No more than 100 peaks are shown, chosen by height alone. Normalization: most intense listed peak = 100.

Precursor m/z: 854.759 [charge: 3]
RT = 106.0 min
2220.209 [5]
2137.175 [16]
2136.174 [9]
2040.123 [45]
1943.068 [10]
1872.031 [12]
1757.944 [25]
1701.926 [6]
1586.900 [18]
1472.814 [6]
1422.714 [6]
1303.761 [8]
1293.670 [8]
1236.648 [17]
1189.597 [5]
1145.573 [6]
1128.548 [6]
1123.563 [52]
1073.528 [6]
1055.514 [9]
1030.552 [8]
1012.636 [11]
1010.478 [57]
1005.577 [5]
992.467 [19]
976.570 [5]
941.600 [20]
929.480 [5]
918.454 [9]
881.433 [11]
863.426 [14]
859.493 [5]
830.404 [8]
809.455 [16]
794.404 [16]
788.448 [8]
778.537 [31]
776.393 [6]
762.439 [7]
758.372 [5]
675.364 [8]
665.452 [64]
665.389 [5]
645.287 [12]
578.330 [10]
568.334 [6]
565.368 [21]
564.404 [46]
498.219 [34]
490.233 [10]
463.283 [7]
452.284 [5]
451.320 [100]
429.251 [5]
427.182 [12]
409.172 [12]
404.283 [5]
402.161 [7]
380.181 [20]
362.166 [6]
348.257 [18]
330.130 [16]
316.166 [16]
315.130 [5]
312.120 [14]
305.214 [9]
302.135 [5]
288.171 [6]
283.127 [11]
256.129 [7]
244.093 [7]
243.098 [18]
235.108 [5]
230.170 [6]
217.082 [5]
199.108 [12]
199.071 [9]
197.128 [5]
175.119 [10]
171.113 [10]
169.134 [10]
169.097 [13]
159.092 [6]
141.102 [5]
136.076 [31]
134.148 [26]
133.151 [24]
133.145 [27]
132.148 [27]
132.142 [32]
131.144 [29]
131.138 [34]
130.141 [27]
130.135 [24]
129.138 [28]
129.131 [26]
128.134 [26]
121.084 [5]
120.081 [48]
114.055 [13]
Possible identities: {"(tmtpro)-C(cam)LSESELIGELSADFVQPTY": "firm, 99%"}
Modified residues: a TMTpro tag on the N-terminus and carbamidomethylation on C1 | Molecular formula: C107[13C]7H177N23[15N]2O39S | Monoisotopic mass: 2561.2532 Da | Share of listed intensity explained: 43% | Bonds covered: 10 of 19 | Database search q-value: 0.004 | Protein match: Calpastatin (Cast, P27321) | Residues: 399-418 | Species: Rattus norvegicus | Observed mass: 2561.255 Da | Termini: one end was not made by the enzyme | Order taken from the database: C1-L2, S3-E4, L11-Q17, T19-Y20
Annotated peaks:
120.081 → immonium F
121.084 → immonium F M+1
128.134 → reporter ion
129.131 → reporter ion
129.138 → reporter ion
130.135 → reporter ion
130.141 → reporter ion
131.138 → reporter ion
131.144 → reporter ion
132.142 → reporter ion
132.148 → reporter ion
133.145 → reporter ion
133.151 → reporter ion
134.148 → reporter ion
136.076 → immonium Y
283.127 → y2
305.214 → intact tag
380.181 → y3
490.233 → y4-H2O
578.330 → b2
776.393 → b4-H2O
794.404 → b4
863.426 → b5-H2O
881.433 → b5
992.467 → b6-H2O
1010.478 → b6
1123.563 → b7
1236.648 → b8
1293.670 → b9
1422.714 → b10

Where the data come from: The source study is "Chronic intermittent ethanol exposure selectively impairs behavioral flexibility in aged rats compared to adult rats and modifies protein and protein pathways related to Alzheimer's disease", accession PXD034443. Sample from Rattus norvegicus. The sample: material: hippocampus; time: aged (70 weeks old at start); tmt mix: ethanol gavage and water gavage rats; fraction: 17. The sample was digested using trypsin. Which instrument? Q Exactive HF.